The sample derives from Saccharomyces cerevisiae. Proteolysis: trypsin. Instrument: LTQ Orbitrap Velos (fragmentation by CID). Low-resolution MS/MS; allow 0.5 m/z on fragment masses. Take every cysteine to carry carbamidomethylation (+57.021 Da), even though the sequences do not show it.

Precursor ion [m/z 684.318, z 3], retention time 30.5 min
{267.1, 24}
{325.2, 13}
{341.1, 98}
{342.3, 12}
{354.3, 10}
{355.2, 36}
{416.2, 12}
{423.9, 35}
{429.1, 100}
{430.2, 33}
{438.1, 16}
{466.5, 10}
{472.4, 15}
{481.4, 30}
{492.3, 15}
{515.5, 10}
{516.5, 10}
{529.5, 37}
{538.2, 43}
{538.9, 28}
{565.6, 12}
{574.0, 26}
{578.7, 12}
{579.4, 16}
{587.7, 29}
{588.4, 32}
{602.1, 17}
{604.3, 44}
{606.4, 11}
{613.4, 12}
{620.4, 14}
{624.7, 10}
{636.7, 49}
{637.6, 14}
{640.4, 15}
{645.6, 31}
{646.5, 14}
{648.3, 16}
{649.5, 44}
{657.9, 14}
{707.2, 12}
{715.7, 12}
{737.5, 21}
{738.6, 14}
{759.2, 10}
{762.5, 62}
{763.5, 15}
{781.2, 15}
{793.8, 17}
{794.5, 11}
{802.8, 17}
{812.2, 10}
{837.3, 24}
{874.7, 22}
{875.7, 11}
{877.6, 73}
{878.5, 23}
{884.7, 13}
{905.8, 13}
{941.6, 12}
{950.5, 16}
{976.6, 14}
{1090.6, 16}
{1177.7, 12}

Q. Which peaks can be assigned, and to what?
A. y2 at 267.1, b8^2 at 438.1, b9^2 at 481.4, b5 at 492.3, b10-H2O^2 at 529.5, b10^2 at 538.2, y5 at 604.3, b6 at 606.4, y17^3 or b12-H2O^2 at 636.7, b12^2 at 645.6, y12^2 at 657.9, b7 at 737.5, y7 at 762.5, y7 isotope at 763.5, y15^2 at 837.3, b8 at 874.7, b8 isotope at 875.7, y8 at 877.6, y8 isotope at 878.5, y16^2 at 905.8, y9 at 976.6, y10 at 1090.6, y11 at 1177.7

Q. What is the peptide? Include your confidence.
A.
1. SGPHLNMHSNVDSASSYNK[Label:13C(6)] (confident)